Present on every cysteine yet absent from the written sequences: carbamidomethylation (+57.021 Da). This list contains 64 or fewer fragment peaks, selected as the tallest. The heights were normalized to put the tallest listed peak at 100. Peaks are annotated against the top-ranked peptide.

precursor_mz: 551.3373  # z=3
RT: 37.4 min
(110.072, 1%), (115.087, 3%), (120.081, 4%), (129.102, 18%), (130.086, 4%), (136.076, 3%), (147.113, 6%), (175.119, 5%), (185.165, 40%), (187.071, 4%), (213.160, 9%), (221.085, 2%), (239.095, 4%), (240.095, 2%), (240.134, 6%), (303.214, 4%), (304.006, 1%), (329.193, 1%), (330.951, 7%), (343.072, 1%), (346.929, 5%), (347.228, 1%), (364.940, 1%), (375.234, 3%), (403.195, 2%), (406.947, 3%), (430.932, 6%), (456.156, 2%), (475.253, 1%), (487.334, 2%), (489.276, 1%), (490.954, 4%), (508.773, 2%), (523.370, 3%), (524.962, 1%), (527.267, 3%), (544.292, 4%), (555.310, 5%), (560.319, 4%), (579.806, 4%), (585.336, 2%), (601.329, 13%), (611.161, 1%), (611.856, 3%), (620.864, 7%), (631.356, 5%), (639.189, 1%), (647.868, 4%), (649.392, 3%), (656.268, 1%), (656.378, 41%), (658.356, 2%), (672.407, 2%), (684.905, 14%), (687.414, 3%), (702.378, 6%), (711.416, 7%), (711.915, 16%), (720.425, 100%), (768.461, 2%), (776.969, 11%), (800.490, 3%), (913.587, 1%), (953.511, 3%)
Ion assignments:
| m/z | ion |
|---|---|
| 720.43 | y_13²⁺ |
| 185.17 | a_2 |
| 129.10 | y_1-H2O |
| 711.92 | y_13-NH3²⁺ |
| 684.91 | y_12²⁺ |
| 776.97 | y_14²⁺ |
| 213.16 | b_2 |
| 711.42 | y_13-H2O²⁺ |
| 147.11 | y_1 |
| 130.09 | y_1-NH3 |
| 649.39 | y_11²⁺ |
| 800.49 | y_7 |
| 687.41 | y_6 |
| 768.46 | y_14-NH3²⁺ |
| 487.33 | y_4 |
| 913.59 | y_8 |
Ranked matches:
- VIAANNRILAERIAK 99%
Molecular formula: C72H130N24O20
Calculated mass: 1650.9893 Da
Explained intensity: 55%
Cleavages seen: 9 of 14
From protein: Inositol monophosphatase 1 (IMPA1, P29218)
Organism: Homo sapiens

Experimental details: Organism: Homo sapiens. Proteins were subjected to digestion with trypsin. Fragmentation used: HCD.